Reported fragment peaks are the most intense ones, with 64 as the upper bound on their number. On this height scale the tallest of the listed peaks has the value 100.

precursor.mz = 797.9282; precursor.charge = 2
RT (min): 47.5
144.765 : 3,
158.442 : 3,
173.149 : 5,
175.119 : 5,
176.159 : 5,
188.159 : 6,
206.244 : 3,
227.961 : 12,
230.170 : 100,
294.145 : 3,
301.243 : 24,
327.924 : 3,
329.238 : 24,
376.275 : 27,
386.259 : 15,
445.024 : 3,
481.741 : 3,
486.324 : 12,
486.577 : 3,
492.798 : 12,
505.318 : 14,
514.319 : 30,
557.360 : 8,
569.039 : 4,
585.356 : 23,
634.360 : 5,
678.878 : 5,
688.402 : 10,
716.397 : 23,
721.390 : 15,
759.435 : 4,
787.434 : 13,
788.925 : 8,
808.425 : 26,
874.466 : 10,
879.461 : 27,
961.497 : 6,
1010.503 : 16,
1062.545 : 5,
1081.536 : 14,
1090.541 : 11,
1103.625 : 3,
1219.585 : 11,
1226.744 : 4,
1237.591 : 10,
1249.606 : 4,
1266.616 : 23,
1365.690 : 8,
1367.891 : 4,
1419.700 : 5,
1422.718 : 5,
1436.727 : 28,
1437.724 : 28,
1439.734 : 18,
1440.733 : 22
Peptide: (tmt)-VGQAMASSEEK(tmt)
Conf.: 99%
Other possibilities: none in contention
Precursor mass error: -1.2 ppm | Share of listed intensity explained: 70% | Observed mass: 1593.842 Da
Explained peaks: intact tag = 230.170, a1 = 301.243, b1 = 329.238, y1 = 376.275, b2 = 386.259, a3 = 486.324, y2 = 505.318, b3 = 514.319, a4 = 557.360, b4 = 585.356, y3 = 634.360, a5 = 688.402, b5 = 716.397, y4 = 721.390, a6 = 759.435, b6 = 787.434, precursor-H2O++ = 788.925, y5 = 808.425, b7 = 874.466, y6 = 879.461, b8 = 961.497, y7 = 1010.503, a9 = 1062.545, y8 = 1081.536, b9 = 1090.541, b10 = 1219.585, y10 = 1266.616

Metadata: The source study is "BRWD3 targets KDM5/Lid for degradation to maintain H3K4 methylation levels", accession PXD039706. The sample material stems from Drosophila melanogaster. The sample: material: embryos; time: 18-24 h after egg laying; extract: anti-HA immunoprecipitation; mixed conditions: BRWD3-HA IP and Oregon-R control IP, 3 replicates each. Digestion enzyme: trypsin. Spectra were acquired by HCD fragmentation; the instrument was Orbitrap Fusion.